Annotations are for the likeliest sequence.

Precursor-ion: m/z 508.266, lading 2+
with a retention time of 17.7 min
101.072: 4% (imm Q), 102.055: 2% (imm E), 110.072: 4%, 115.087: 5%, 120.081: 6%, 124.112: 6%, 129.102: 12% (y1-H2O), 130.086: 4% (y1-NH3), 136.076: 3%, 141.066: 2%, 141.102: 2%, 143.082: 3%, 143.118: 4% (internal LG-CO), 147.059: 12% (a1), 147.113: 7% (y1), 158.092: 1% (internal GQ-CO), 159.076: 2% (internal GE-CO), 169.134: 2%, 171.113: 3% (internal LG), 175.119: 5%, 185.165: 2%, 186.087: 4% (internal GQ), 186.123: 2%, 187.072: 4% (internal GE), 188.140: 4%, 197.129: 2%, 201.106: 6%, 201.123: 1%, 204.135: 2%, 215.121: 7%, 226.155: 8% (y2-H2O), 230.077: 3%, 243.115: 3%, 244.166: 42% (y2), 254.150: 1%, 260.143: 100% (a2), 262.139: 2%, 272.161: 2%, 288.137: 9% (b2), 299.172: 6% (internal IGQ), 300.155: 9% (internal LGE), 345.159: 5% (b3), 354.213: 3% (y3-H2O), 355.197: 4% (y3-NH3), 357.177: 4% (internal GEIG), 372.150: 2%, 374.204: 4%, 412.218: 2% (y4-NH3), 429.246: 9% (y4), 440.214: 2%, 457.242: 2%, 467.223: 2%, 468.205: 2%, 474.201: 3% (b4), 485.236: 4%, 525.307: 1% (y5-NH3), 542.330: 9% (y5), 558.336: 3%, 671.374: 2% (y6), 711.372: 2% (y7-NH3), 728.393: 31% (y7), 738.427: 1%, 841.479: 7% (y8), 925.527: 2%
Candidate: (+43.01)-MLGEIGQPK (prob. 90%)
Monoisotopic mass: 1014.5168 Da
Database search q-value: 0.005
Precursor neutral mass: 1014.517 Da

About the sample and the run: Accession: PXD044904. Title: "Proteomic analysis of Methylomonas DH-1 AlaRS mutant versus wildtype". Sample organism: Methylomonas sp. Digestion protease: trypsin. For these measurements the instrument was Q Exactive Plus and fragmentation was done by HCD.